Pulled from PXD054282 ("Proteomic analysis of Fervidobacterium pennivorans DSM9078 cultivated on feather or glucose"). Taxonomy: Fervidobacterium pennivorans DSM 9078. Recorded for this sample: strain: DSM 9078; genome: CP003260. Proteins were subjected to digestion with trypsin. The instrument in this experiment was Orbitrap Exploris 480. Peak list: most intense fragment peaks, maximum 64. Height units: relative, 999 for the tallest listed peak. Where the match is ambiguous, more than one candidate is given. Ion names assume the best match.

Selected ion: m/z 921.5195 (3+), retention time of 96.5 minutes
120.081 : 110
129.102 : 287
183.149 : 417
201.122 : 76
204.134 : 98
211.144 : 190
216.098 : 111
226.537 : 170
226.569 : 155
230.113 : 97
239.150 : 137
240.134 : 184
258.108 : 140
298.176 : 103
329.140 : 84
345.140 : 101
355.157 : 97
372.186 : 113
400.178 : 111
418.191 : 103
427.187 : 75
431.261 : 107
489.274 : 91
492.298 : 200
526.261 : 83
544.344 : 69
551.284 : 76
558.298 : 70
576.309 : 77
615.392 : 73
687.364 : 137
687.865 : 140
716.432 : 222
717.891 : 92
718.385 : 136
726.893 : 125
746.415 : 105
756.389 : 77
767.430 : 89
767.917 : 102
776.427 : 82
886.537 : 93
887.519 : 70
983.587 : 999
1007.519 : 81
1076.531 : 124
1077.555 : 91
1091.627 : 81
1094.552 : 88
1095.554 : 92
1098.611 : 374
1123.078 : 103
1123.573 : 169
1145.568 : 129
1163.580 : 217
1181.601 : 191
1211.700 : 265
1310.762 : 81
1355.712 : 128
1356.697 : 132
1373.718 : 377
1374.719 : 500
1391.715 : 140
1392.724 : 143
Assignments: y2 +GK 204.13, y4 +NL 431.26, y5 +L 544.34, y7 +TA 716.43, y9 +GI 886.54, y10 +P 983.59, y10(2+) 492.30, y11 +D 1098.61, y12 +I 1211.70, y13 +V 1310.76, b3 +QKD 372.19, b12(2+) 726.89, b13(2+) +V 776.43, y1-H2O 129.10, b2-H2O 239.15, b2-NH3 240.13, b2-H2O(2+) 120.08, b3-NH3 355.16, b5-NH3 551.28, b8-H2O(2+) 489.27, b9-NH3 1091.63, b12-H2O(2+) 717.89, b12-NH3(2+) 718.39, b13-H2O(2+) 767.43, b13-NH3(2+) 767.92, LS internal 201.12, SQ internal 216.10, QE-CO internal 230.11, QE internal 258.11, SQE internal 345.14
Peptide call: QKDPVKWLLSQEVIDPGITALNLGK (0.90)
Calculated monoisotopic mass: 2761.5378 Da; Share of listed intensity explained: 49%; Bonds covered: 10 of 24; Source protein: ABC-type dipeptide transport system, periplasmic component (Ferpe_1462, H9UDD8); Location: 178-202; Protein's organism: Fervidobacterium pennivorans; Neutral mass: 2761.537 Da